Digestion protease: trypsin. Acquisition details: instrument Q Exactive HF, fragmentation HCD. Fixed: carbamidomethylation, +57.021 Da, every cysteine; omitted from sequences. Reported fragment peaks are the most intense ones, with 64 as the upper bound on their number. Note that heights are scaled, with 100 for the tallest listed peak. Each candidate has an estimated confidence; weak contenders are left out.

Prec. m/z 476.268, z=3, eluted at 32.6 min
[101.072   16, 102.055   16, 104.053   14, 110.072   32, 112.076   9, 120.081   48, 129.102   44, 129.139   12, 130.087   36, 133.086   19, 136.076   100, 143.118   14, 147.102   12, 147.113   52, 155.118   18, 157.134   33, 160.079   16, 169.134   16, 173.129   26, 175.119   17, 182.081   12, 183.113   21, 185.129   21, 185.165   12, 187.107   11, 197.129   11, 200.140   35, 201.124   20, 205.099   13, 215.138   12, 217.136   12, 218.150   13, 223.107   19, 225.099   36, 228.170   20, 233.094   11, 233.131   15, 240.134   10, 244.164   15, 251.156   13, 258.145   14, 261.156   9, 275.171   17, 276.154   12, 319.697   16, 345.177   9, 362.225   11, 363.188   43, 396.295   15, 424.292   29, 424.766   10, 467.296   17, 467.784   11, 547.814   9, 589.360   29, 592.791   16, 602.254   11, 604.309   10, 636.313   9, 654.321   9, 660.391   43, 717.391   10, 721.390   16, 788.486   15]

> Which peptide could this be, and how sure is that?
NLSHTTIAILSEK
Estimated confidence: very high, 99%
Not ruled out: none in contention

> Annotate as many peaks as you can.
102.055 [imm(E)] | 110.072 [imm(H)] | 129.102 [y1-H2O] | 130.087 [y1-NH3] | 147.113 [y1] | 200.140 [a2] | 258.145 [y2-H2O] | 276.154 [y2] | 345.177 [y3-H2O] | 363.188 [y3] | 547.814 [y10-H2O^2] | 589.360 [y5] | 636.313 [b6-H2O] | 654.321 [b6] | 660.391 [y6]